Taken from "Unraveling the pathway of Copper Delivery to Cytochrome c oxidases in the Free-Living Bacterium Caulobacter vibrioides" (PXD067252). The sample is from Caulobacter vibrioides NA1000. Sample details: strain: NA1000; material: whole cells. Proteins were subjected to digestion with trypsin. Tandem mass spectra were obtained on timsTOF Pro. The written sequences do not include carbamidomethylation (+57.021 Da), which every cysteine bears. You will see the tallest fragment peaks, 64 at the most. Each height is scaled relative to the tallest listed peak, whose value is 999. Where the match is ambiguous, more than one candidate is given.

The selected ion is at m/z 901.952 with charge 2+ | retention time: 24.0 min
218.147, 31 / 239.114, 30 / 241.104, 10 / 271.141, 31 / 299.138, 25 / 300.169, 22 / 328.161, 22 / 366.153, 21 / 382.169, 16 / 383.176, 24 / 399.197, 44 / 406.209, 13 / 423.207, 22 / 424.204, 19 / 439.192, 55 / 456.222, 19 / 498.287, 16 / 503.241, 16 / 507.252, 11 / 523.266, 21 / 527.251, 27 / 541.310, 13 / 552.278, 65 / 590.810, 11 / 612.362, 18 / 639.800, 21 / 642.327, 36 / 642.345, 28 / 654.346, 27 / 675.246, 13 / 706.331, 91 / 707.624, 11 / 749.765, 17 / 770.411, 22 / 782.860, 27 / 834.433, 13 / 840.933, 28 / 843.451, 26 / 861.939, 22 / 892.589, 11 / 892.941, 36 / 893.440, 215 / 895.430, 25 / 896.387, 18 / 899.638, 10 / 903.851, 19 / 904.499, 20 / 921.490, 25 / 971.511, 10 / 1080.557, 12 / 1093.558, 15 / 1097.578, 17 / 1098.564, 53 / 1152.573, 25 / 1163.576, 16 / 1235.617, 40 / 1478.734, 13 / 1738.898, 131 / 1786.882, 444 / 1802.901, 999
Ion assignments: 423.207: y_3, 706.331: y_5, 834.433: y_6, 1163.576: y_10, 328.161: b_3, 399.197: b_4, 456.222: b_5, 1097.578: b_12, 971.511: y_8-CH4SO, 239.114: b_2-H2O, 382.169: b_4-NH3, 439.192: b_5-NH3, 552.278: b_6-NH3, 1080.557: b_12-NH3, 300.169: a_3, 892.941: prec-H2O(2+), 893.440: prec-NH3(2+), 1802.901: prec, 271.141: QAA internal
What it could be:
1. QQAAGIAAGNSKPWM[Oxidation]TR 0.90
Modifications: oxidation on M15; Molecular formula: C76H123N25O24S; Intensity explained: 55%; Backbone bonds with an ion: 7 of 16; Protein match: Uncharacterized protein (CCNA_00427, A0A0H3C5D8); Position in protein: 46-62; Protein's organism: Caulobacter vibrioides; Precursor neutral mass: 1801.889 Da; Order taken from the database: Q1-A3, I6-A7, A8-S11, P13-W14, M15-R17